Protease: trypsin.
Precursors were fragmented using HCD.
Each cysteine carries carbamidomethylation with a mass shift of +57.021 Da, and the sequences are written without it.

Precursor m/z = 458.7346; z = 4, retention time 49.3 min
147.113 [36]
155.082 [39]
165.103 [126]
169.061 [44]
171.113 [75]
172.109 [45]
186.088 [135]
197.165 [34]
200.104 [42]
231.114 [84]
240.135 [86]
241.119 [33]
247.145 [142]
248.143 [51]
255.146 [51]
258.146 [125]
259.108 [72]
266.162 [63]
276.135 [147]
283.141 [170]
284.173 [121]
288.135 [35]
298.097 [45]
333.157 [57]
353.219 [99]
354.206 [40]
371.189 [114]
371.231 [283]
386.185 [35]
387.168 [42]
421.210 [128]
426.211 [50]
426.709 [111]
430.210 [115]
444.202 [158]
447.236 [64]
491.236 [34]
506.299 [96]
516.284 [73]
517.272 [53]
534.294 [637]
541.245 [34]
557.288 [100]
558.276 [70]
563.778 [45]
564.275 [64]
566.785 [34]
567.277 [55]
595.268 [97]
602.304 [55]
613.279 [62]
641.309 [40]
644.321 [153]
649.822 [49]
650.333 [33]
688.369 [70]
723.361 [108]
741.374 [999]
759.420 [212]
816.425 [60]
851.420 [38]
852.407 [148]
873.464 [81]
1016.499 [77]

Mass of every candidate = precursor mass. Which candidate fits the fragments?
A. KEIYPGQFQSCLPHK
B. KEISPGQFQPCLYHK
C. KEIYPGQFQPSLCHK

C

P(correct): 0.99
Fragment matches: 147.113 -> y1, 155.082 -> internal PG, 186.088 -> internal GQ, 240.135 -> b2-H2O, 241.119 -> b2-NH3, 258.146 -> b2, 266.162 -> y2-H2O, 276.135 -> internal QF, 283.141 -> internal PGQ, 284.173 -> y2, 298.097 -> internal CH, 333.157 -> internal GQF, 353.219 -> b3-H2O, 354.206 -> b3-NH3, 371.189 -> y6^2+, 371.231 -> b3, 426.211 -> y7-H2O^2+, 426.709 -> y7-NH3^2+, 430.210 -> internal PGQF, 444.202 -> y3, 506.299 -> a4, 516.284 -> b4-H2O, 517.272 -> b4-NH3, 534.294 -> b4, 557.288 -> y4, 563.778 -> y9-H2O^2+, 564.275 -> y9-NH3^2+, 595.268 -> internal PSLCH, 641.309 -> y11-NH3^2+, 644.321 -> y5, 649.822 -> y11^2+, 688.369 -> b6, 723.361 -> y6-H2O, 741.374 -> y6, 816.425 -> b7, 851.420 -> y7-H2O, 1016.499 -> y8